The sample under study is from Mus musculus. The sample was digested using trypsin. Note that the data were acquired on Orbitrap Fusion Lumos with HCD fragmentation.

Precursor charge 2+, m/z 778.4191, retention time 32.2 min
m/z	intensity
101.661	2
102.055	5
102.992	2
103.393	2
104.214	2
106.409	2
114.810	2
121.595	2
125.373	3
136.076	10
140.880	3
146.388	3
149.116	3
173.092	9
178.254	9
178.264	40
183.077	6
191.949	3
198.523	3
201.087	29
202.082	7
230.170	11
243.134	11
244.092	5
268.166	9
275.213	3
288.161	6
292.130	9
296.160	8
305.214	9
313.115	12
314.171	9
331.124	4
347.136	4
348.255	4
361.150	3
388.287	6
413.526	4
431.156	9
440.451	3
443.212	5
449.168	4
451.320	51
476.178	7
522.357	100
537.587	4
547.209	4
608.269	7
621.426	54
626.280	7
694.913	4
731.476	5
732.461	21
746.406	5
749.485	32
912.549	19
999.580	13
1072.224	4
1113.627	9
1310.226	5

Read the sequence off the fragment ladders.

The neutral mass of the precursor (m/z 778.4191, 2+) is 1554.824 Da.

The y ions, taken from the C-terminus, build up from water plus a proton (19.018):
y1 451.320: +432.302 = K(+304.21)
y2 522.357: +71.037 = A
y3 621.426: +99.069 = V
y4 749.485: +128.059 = Q
y5 912.549: +163.064 = Y
y6 999.580: +87.031 = S
y7 1113.627: +114.047 = N
The gap from the last y ion to the whole peptide (MH+) is 442.20, which corresponds to residues not identified by this step

b ions in order from the N-terminus, measured from a proton (1.007):
b2 201.087: +200.080 = maybe A + E; order not shown
b3 314.171: +113.084 = L/I
b4 443.212: +129.041 = E

Reading, N- to C-terminus: <gap 200.080>LENSYQVAK[+304.2071] (unresolved stretches are given as masses). Mass does not tell L from I, so L stands for either.

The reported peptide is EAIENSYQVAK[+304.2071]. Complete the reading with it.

EA weighs 200.080, for the gap of 200.080.
The whole peptide comes to 1554.821 Da, against 1554.824 measured.

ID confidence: secure
Assignments: 102.055 a1+; 136.076 immonium Y; 173.092 a2+; 183.077 b2-H2O+; 201.087 b2+; 202.082 internal NS; 243.134 internal IE; 244.092 internal EN; 292.130 internal YQ; 296.160 b3-H2O+; 305.214 cleaved tag; 313.115 internal ENS-H2O; 314.171 b3+; 331.124 internal ENS; 443.212 b4+; 451.320 y1+; 522.357 y2+; 621.426 y3+; 626.280 b6-H2O+; 731.476 y4-H2O+; 732.461 y4-NH3+; 749.485 y4+; 912.549 y5+; 999.580 y6+; 1113.627 y7+